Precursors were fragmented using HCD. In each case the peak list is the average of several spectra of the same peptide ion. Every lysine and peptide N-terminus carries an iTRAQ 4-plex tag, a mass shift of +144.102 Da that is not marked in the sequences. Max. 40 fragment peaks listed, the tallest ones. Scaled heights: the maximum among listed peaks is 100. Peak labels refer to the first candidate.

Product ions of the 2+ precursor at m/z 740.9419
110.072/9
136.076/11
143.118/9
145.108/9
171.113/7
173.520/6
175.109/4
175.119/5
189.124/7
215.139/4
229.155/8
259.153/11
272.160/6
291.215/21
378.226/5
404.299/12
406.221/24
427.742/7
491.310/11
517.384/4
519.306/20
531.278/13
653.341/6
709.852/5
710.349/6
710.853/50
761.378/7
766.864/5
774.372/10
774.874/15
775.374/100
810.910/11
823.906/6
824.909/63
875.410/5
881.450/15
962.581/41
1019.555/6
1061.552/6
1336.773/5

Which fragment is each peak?
291.215 -> y1 | 404.299 -> y2 | 517.384 -> y3 | 962.581 -> y7 | 259.153 -> b1 | 406.221 -> b2 | 519.306 -> b3 | 378.226 -> a2 | 491.310 -> a3 | 145.108 -> intact tag

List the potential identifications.
NFLPSFNLLK [0.99]

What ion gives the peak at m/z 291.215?
m/z 291.215 is identified as y1, representing the last residue (K), charge 1+.

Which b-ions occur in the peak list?
b1, b2 and b3.

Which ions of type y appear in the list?
y1, y2, y3 and y7.